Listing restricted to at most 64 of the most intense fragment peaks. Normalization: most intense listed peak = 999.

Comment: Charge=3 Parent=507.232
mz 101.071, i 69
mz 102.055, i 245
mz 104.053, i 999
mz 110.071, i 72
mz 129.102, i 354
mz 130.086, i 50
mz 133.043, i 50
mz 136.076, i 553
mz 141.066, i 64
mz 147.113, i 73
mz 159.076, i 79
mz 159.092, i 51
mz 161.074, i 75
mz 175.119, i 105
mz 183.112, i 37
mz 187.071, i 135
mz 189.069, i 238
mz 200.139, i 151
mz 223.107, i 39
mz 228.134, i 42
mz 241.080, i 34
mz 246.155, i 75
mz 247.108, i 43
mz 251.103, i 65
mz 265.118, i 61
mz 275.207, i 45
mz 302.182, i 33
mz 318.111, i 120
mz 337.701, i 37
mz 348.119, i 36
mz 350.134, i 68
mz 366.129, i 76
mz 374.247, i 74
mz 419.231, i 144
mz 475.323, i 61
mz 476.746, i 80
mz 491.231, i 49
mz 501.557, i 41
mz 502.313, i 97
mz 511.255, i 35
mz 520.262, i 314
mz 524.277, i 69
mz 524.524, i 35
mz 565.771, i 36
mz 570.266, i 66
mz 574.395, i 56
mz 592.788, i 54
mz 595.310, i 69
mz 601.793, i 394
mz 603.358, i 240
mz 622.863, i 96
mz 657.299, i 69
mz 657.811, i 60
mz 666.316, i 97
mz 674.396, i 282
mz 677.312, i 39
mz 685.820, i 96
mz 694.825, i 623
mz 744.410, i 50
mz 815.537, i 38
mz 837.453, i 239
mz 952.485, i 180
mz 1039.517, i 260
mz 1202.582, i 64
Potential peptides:
  MGEYSDYATQKAR (very high)
Formula: C64H98N18O23S | Monoisotopic mass: 1518.6773 Da | Share of listed intensity explained: 79% | Neutral mass: 1518.674 Da | Residues the ladder does not order: none
Identified fragments: 175.119 [y1] | 246.155 [y2] | 374.247 [y3] | 502.313 [y4] | 603.358 [y5] | 302.182 [y5++] | 674.396 [y6] | 337.701 [y6++] | 837.453 [y7] | 419.231 [y7++] | 952.485 [y8] | 476.746 [y8++] | 1039.517 [y9] | 520.262 [y9++] | 1202.582 [y10] | 601.793 [y10++] | 666.316 [y11++] | 694.825 [y12++] | 189.069 [b2] | 318.111 [b3] | 511.255 [y9-H2O++] | 592.788 [y10-H2O++] | 685.820 [y12-H2O++] | 161.074 [a2] | 501.557 [p-NH3+++] | 159.076 [int. GE-CO] | 187.071 [int. GE] | 200.139 [int. KA] | 223.107 [int. YS-CO] | 251.103 [int. YS] | 348.119 [int. YSD-H2O] | 350.134 [int. GEY] | 366.129 [int. YSD] | 101.071 [imm Q] | 102.055 [imm E] | 104.053 [imm M] | 136.076 [imm Y]

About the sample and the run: Conditions of this sample: material: tempeh; extract: SDS lysate, S-Trap tryptic peptides. Enzyme: trypsin. These are HCD spectra acquired on Orbitrap Exploris 480.